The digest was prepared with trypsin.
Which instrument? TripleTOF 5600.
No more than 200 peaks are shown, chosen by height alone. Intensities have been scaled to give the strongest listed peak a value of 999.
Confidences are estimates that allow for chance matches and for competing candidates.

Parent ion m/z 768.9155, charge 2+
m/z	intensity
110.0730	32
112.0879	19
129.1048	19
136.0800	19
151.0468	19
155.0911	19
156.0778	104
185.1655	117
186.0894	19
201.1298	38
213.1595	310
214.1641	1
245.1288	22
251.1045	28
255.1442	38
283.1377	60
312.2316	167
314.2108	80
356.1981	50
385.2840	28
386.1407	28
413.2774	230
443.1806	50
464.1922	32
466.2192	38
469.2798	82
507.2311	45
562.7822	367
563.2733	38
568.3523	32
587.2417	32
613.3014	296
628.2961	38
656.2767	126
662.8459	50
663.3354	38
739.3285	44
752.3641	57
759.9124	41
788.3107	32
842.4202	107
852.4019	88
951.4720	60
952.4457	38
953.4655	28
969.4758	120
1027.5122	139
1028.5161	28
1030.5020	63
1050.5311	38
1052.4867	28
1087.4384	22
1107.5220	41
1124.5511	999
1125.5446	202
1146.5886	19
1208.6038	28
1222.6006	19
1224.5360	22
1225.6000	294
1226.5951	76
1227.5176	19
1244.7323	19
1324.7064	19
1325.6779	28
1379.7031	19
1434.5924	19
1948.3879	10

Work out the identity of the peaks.
immonium H at 110.0730 | y1 at 156.0778 | a2 at 185.1655 | int(GQ) at 186.0894 | b2 at 213.1595 | b2 iso1 at 214.1641 | y2 at 255.1442 | b3 at 312.2316 | int(LVT) at 314.2108 | y3 at 356.1981 | a4 at 385.2840 | b4 at 413.2774 | y4 at 469.2798 | y10++ at 562.7822 | y5 at 568.3523 | y11++ at 613.3014 | y12++ at 662.8459 | precursor-H2O++ at 759.9124 | y7 at 842.4202 | b9-H2O at 951.4720 | b9-NH3 at 952.4457 | y8-NH3 at 953.4655 | b9 at 969.4758 | y9 at 1027.5122 | y9 iso1 at 1028.5161 | b10-H2O at 1050.5311 | y10-NH3 at 1107.5220 | y10 at 1124.5511 | y10 iso1 at 1125.5446 | y11 at 1225.6000 | y11 iso1 at 1226.5951

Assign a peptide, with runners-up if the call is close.
VLVTPGQC(cam)NVLTVH
Confidence in the match: 0.99
Other contenders: none in contention

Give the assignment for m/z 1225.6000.
Ion: y11. m/z: 1225.6000. Corresponds to the last 11 residues (TPGQCNVLTVH), charge 1+.

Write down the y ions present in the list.
y1, y2, y3, y4, y5, y7, y9, y10, y11 and y12.

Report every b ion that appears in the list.
b2, b3, b4 and b9.